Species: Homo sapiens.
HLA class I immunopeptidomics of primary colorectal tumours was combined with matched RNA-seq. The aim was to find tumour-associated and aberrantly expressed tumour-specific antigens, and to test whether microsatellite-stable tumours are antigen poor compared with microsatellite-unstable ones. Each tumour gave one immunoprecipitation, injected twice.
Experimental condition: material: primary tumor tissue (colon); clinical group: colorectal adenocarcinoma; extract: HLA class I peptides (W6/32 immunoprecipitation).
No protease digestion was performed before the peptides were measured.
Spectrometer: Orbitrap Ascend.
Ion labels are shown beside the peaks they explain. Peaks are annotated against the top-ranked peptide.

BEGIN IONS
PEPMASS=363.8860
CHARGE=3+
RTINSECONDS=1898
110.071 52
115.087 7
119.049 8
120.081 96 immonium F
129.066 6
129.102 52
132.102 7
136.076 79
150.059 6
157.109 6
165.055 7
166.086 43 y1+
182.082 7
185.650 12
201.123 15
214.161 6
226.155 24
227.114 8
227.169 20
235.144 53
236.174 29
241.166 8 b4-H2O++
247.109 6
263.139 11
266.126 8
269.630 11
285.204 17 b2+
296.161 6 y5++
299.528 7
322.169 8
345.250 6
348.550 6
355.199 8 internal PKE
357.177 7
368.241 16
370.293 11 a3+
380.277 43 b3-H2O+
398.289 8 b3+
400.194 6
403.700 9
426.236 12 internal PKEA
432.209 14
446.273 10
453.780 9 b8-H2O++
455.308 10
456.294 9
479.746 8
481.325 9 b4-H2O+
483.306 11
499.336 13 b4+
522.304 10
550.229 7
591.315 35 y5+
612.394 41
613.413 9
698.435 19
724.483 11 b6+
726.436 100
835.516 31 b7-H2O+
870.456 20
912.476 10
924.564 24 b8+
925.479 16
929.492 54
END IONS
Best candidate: RKLTPKEAF (confident, 99%)
Modified residues: none; Elemental formula: C50H84N14O13; Intensity explained: 31%